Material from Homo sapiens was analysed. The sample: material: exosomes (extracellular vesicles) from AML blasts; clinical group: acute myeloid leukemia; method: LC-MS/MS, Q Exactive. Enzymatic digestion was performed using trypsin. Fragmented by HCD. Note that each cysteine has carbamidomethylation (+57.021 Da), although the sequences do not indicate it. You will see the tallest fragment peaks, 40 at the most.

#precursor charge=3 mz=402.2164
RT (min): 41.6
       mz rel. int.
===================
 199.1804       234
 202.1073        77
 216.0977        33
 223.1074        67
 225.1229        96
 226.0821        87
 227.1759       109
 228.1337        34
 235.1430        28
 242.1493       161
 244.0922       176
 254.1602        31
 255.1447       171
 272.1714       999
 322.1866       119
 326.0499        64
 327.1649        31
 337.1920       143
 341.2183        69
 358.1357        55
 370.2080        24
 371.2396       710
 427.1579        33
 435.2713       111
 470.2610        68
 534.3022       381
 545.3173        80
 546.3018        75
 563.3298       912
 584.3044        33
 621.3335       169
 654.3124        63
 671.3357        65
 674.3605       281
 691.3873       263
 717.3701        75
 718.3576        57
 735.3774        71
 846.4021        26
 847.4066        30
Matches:
- LLNENSYVPR: 99%
Modifications: none; Elemental formula: C53H85N15O17; Calculated monoisotopic mass: 1203.6248 Da; Bond coverage: 7 of 9; Observed mass: 1203.627 Da; Order not fixed by the main ion series: P9-R10
What each peak is: 272.17 [y2], 371.24 [y3], 534.30 [y4], 199.18 [a2], 244.09 [internal NE], 255.14 [y2-NH3], 621.33 [y5], 227.18 [b2], 226.08 [internal NE-H2O], 717.37 [y6-H2O], 735.38 [y6], 341.22 [b3], 470.26 [b4], 671.34 [b6], 654.31 [b6-NH3], 718.36 [y6-NH3], 358.14 [internal NEN], 228.13 [internal LN], 584.30 [b5], 216.10 [internal NE-CO], 254.16 [y2-H2O], 846.40 [y7-H2O]